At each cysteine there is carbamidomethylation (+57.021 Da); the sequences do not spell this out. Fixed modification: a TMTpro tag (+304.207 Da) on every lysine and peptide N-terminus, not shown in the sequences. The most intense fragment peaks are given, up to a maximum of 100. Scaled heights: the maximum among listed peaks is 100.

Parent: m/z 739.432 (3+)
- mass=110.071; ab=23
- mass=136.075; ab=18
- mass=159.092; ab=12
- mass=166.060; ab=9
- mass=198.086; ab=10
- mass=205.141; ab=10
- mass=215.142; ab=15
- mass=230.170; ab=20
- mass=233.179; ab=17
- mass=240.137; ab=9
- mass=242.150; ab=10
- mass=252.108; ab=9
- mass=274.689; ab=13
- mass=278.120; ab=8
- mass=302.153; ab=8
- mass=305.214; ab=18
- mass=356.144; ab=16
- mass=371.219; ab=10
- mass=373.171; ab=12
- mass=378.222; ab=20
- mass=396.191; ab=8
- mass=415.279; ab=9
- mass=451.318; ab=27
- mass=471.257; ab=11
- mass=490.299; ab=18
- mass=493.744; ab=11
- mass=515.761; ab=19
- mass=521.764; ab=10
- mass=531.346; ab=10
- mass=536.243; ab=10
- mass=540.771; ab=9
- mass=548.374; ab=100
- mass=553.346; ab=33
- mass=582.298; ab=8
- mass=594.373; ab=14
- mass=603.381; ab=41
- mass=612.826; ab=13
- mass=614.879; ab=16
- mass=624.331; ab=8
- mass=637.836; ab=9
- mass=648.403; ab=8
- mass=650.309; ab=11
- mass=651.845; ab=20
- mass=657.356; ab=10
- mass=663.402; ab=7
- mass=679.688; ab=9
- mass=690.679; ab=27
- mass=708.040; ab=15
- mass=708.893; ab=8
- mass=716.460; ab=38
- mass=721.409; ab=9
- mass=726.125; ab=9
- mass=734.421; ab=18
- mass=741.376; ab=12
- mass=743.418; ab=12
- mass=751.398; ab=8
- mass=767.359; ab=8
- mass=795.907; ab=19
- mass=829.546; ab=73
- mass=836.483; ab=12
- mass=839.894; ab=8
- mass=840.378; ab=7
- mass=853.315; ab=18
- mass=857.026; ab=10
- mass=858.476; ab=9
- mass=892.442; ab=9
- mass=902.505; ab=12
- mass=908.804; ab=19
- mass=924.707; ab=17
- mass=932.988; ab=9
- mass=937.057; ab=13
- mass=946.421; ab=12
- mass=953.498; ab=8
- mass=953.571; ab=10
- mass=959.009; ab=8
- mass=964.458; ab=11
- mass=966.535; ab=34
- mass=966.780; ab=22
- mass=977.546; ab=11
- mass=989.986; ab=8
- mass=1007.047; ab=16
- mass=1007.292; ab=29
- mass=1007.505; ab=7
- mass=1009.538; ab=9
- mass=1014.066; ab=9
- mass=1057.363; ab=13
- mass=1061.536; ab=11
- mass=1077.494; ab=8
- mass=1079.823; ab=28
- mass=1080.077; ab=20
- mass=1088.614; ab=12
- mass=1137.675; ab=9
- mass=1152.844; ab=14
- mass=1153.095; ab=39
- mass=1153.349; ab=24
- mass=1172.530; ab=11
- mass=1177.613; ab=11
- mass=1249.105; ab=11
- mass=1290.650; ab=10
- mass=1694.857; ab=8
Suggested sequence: NALLLLPEEQQDPK (99%)
PTMs: only the fixed ones; Molecular formula: C87[13C]14H168N20[15N]4O30; Protein's organism: Homo sapiens; Stretches of unproven order: N1-A2, E8-Q11
Peaks accounted for: {"274.689": "y2^2+", "305.214": "whole tag", "356.144": "internal-PEE", "451.318": "y1", "490.299": "b2", "531.346": "y2-NH3", "548.374": "y2", "603.381": "b3", "637.836": "y8^2+", "663.402": "y3", "716.460": "b4", "829.546": "b5", "902.505": "y5-NH3", "1177.613": "y7"}

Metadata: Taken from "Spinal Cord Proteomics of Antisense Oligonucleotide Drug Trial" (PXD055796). Derived from Homo sapiens. Experimental condition: run type: fraction series; material: spinal cord tissue; extract: high-pH reversed-phase peptide fraction; fraction: 87. The peptides come from proteins digested with trypsin. Note that the data were acquired on Orbitrap Astral with HCD fragmentation.